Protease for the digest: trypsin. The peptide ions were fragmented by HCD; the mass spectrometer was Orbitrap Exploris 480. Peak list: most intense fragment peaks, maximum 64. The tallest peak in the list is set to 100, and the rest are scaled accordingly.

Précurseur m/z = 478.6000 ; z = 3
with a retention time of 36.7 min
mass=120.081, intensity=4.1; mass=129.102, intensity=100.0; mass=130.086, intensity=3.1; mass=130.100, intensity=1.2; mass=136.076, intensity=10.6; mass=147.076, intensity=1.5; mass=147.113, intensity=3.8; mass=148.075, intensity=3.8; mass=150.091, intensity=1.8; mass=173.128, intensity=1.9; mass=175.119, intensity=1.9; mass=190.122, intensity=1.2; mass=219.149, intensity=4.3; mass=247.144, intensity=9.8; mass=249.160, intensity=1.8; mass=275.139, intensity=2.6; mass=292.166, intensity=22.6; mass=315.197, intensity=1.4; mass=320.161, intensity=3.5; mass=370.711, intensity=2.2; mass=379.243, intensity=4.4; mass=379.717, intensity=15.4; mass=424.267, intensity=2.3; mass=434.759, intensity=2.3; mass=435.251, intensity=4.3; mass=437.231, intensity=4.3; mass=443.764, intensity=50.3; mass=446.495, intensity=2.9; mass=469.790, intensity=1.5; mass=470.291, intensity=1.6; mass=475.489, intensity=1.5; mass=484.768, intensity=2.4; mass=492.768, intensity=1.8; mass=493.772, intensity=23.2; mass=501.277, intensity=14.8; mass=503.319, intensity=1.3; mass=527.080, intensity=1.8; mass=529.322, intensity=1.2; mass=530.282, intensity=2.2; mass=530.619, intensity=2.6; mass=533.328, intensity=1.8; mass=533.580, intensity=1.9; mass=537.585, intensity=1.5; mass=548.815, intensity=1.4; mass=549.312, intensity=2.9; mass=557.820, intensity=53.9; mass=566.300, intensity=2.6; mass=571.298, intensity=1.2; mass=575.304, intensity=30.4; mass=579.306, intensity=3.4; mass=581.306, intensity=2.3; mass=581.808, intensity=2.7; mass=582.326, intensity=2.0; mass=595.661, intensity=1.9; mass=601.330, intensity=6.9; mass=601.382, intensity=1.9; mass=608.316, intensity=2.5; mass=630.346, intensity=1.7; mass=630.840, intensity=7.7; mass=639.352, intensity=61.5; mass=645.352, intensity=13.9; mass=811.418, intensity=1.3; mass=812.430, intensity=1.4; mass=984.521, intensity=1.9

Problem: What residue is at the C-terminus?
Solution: Lysine, written K.

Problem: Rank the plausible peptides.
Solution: (+57.02)-VYLDERGVAARK, probability 0.85

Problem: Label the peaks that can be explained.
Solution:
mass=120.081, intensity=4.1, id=none; mass=129.102, intensity=100.0, id=a1; mass=130.086, intensity=3.1, id=y1-NH3; mass=130.100, intensity=1.2, id=none; mass=136.076, intensity=10.6, id=Y immonium; mass=147.076, intensity=1.5, id=none; mass=147.113, intensity=3.8, id=y1; mass=148.075, intensity=3.8, id=none; mass=150.091, intensity=1.8, id=none; mass=173.128, intensity=1.9, id=none; mass=175.119, intensity=1.9, id=none; mass=190.122, intensity=1.2, id=none; mass=219.149, intensity=4.3, id=none; mass=247.144, intensity=9.8, id=none; mass=249.160, intensity=1.8, id=none; mass=275.139, intensity=2.6, id=none; mass=292.166, intensity=22.6, id=a2; mass=315.197, intensity=1.4, id=none; mass=320.161, intensity=3.5, id=b2; mass=370.711, intensity=2.2, id=none; mass=379.243, intensity=4.4, id=y7++; mass=379.717, intensity=15.4, id=none; mass=424.267, intensity=2.3, id=none; mass=434.759, intensity=2.3, id=y8-H2O++; mass=435.251, intensity=4.3, id=y8-NH3++; mass=437.231, intensity=4.3, id=none; mass=443.764, intensity=50.3, id=y8++; mass=446.495, intensity=2.9, id=none; mass=469.790, intensity=1.5, id=none; mass=470.291, intensity=1.6, id=none; mass=475.489, intensity=1.5, id=none; mass=484.768, intensity=2.4, id=none; mass=492.768, intensity=1.8, id=y9-NH3++; mass=493.772, intensity=23.2, id=none; mass=501.277, intensity=14.8, id=y9++; mass=503.319, intensity=1.3, id=none; mass=527.080, intensity=1.8, id=none; mass=529.322, intensity=1.2, id=none; mass=530.282, intensity=2.2, id=none; mass=530.619, intensity=2.6, id=none; mass=533.328, intensity=1.8, id=none; mass=533.580, intensity=1.9, id=none; mass=537.585, intensity=1.5, id=none; mass=548.815, intensity=1.4, id=y10-H2O++; mass=549.312, intensity=2.9, id=y10-NH3++; mass=557.820, intensity=53.9, id=y10++; mass=566.300, intensity=2.6, id=none; mass=571.298, intensity=1.2, id=none; mass=575.304, intensity=30.4, id=none; mass=579.306, intensity=3.4, id=none; mass=581.306, intensity=2.3, id=none; mass=581.808, intensity=2.7, id=none; mass=582.326, intensity=2.0, id=none; mass=595.661, intensity=1.9, id=none; mass=601.330, intensity=6.9, id=none; mass=601.382, intensity=1.9, id=y6; mass=608.316, intensity=2.5, id=none; mass=630.346, intensity=1.7, id=y11-H2O++; mass=630.840, intensity=7.7, id=y11-NH3++; mass=639.352, intensity=61.5, id=y11++; mass=645.352, intensity=13.9, id=none; mass=811.418, intensity=1.3, id=none; mass=812.430, intensity=1.4, id=none; mass=984.521, intensity=1.9, id=y9-NH3

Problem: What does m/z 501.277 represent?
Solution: Peak m/z 501.277 -> y9++: the last 9 residues (DERGVAARK), charge 2+.

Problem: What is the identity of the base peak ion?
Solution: The ion a1 accounts for m/z 129.102: the first residue (V), charge 1+, minus CO.

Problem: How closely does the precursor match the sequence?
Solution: Against the calculated m/z of 478.6002, the error is -0.3 ppm.